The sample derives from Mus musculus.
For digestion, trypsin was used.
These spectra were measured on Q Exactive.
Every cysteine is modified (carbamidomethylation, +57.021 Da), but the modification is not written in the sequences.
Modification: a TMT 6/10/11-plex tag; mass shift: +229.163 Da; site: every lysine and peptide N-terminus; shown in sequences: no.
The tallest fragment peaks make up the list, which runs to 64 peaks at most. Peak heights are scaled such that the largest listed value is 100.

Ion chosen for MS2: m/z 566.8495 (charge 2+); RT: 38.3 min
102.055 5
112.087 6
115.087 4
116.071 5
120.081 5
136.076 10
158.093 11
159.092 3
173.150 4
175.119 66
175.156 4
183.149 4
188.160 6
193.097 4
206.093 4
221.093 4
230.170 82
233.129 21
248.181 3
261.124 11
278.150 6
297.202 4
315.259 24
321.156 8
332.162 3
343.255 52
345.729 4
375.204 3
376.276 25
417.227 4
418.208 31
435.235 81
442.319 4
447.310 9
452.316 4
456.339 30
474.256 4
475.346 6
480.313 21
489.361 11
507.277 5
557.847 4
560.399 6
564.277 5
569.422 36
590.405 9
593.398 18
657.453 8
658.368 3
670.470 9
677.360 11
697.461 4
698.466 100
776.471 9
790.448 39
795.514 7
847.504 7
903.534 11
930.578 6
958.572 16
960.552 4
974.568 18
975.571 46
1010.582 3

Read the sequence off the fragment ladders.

With a charge of 2+, the precursor at m/z 566.8495 amounts to 1131.684 Da as a neutral molecule.

y fragments, read from the C-terminus, starting with one water and one proton (19.018):
y1 175.119: +156.101 = R
y3 435.235: +260.116 = a gap (could be L/I + M(+15.99), or P + Y, in either order)
y4 564.277: +129.042 = E
y5 677.360: +113.083 = L/I
y6 790.448: +113.088 = L/I
Remainder from the last y ion to MH+: 342.24 = L/I with the terminal +229.16

Reading the b ions from the N-terminus, with a proton (1.007) as the start:
b1 343.255: +342.248 = L/I with the terminal +229.16
b2 456.339: +113.084 = L/I
b3 569.422: +113.083 = L/I
b4 698.466: +129.044 = E
b5 795.514: +97.048 = P
b6 958.572: +163.058 = Y
From: last b ion; to: whole peptide (MH+ - H2O); difference: 156.11 = R

ILLEPYR is the matched peptide, and its calculated mass is 1131.685 Da. Note that the steps do not separate L from I.

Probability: 99%
Assignments:
m/z 175.119: y1
m/z 435.235: y3
m/z 564.277: y4
m/z 677.360: y5
m/z 790.448: y6
m/z 343.255: b1
m/z 456.339: b2
m/z 569.422: b3
m/z 698.466: b4
m/z 795.514: b5
m/z 958.572: b6
m/z 158.093: y1-NH3
m/z 321.156: y2-NH3
m/z 417.227: y3-H2O
m/z 418.208: y3-NH3
m/z 315.259: a1
m/z 670.470: a4
m/z 557.847: prec-H2O++
m/z 233.129: internal-PY-CO
m/z 261.124: internal-PY
m/z 102.055: immonium E
m/z 112.087: immonium R-NH3
m/z 136.076: immonium Y
m/z 230.170: tag ion